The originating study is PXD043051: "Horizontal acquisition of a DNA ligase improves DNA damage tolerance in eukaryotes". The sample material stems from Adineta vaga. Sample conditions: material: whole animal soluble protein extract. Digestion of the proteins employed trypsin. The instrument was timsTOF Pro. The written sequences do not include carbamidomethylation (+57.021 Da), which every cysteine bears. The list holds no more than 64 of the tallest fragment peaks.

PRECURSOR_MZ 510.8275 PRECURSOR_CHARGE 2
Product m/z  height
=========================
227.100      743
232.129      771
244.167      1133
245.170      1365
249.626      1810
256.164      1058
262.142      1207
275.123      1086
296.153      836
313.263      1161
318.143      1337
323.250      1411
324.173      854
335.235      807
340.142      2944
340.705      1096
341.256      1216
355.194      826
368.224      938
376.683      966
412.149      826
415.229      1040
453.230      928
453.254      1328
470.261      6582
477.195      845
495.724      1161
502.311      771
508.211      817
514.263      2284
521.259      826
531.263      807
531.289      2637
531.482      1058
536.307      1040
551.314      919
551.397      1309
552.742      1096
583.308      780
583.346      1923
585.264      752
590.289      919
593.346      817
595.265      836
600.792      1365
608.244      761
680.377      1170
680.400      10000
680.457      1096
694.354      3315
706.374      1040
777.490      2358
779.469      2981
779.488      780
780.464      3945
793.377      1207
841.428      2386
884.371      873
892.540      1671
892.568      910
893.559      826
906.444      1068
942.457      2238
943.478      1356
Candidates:
1. KLVPLPEPK | 50%
2. KLVPIPEPK | 50%
Measured neutral mass: 1019.640 Da
Identified fragments, taking the likeliest candidate: y_6 (680.400), y_4 (470.261), y_7 (779.469), b_7 (777.490), y_5 (583.346), b_3-H2O (323.250), b_5 (551.397), b_3 (341.256), a_3 (313.263), y_2 (244.167), y_6^2 (340.705), y_4-NH3 (453.230), y_3-H2O (355.194), parent-NH3^2 (502.311)